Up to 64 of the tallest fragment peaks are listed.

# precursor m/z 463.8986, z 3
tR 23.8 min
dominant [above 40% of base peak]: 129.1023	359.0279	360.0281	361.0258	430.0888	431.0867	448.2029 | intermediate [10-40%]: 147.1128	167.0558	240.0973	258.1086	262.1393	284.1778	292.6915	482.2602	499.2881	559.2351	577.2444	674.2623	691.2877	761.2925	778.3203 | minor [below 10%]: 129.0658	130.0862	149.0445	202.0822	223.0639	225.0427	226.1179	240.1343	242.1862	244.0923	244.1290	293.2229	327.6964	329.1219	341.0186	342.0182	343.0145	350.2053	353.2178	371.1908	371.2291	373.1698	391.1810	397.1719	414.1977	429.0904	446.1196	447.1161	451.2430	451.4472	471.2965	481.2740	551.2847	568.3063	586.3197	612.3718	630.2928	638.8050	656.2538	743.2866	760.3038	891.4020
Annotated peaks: 147.1128 y1 +K, 262.1393 y2 +D, 391.1810 y3 +E, 448.2029 y4 +G, 577.2444 y5 +E, 691.2877 y6 +N, 778.3203 y7 +S, 891.4020 y8 +I, 638.8050 y11++ +KEQ, 242.1862 b2 +LK, 371.2291 b3 +E, 499.2881 b4 +Q, 612.3718 b5 +I, 350.2053 b6++ +S, 129.1023 y1-H2O, 130.0862 y1-NH3, 244.1290 y2-H2O, 373.1698 y3-H2O, 559.2351 y5-H2O, 674.2623 y6-NH3, 760.3038 y7-H2O, 761.2925 y7-NH3, 630.2928 y11-NH3++, 353.2178 b3-H2O, 481.2740 b4-H2O, 482.2602 b4-NH3, 371.1908 int(EQI)
Peptide call: LKEQISNEGEDK (confidence 0.99)
Mods: none | Molecular formula: C57H96N16O24 | Cleavages seen: 11 of 11 | Neutral mass: 1388.674 Da | Order not shown by the fragments: none

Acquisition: organism=Homo sapiens. Fragmented using HCD.